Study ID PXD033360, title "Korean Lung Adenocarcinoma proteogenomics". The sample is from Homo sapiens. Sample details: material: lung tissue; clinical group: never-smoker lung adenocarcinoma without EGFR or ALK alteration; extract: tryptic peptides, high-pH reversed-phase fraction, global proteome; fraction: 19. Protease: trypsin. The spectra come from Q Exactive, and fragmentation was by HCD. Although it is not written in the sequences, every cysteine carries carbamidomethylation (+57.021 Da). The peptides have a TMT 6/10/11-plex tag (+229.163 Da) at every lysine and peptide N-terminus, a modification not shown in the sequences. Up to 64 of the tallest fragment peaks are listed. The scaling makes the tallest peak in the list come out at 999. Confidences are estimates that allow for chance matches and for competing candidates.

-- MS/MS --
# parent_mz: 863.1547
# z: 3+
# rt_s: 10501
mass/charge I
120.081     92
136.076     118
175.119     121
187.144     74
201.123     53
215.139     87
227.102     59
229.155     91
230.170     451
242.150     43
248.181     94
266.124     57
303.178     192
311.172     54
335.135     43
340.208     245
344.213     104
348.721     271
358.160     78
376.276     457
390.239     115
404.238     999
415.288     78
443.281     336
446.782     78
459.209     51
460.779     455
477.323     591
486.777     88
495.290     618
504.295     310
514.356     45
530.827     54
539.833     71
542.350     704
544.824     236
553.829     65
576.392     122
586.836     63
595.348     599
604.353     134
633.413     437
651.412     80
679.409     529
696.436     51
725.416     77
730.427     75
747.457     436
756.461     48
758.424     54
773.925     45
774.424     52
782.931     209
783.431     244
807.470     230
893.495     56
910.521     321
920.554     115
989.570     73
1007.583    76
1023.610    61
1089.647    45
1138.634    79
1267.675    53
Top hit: NVVHQLSVTLEDLYNGVTK (0.99)
Modified residues: only the fixed ones | Cleavages seen: 18 of 18 | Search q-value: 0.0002
Fragment assignments: 376.28 [y1], 477.32 [y2], 576.39 [y3], 633.41 [y4], 747.46 [y5], 910.52 [y6], 1023.61 [y7], 1138.63 [y8], 1267.68 [y9], 344.21 [b1], 443.28 [b2], 542.35 [b3], 679.41 [b4], 340.21 [b4^2+], 807.47 [b5], 404.24 [b5^2+], 920.55 [b6], 460.78 [b6^2+], 1007.58 [b7], 504.30 [b7^2+], 553.83 [b8^2+], 604.35 [b9^2+], 725.42 [b11^2+], 782.93 [b12^2+], 730.43 [y5-17], 893.50 [y6-17], 989.57 [b7-18], 495.29 [b7-18^2+], 544.82 [b8-18^2+], 595.35 [b9-18^2+], 773.93 [b12-18^2+], 774.42 [b12-17^2+], 415.29 [a2], 514.36 [a3], 651.41 [a4], 187.14 [internal TL-28], 201.12 [internal LS], 215.14 [internal TL], 242.15 [internal QL], 266.12 [internal HQ], 335.14 [internal YNG], 358.16 [internal LED], 459.21 [internal TLED], 136.08 [imm Y], 230.17 [cleaved tag], 783.43 [b12^2+ isotope]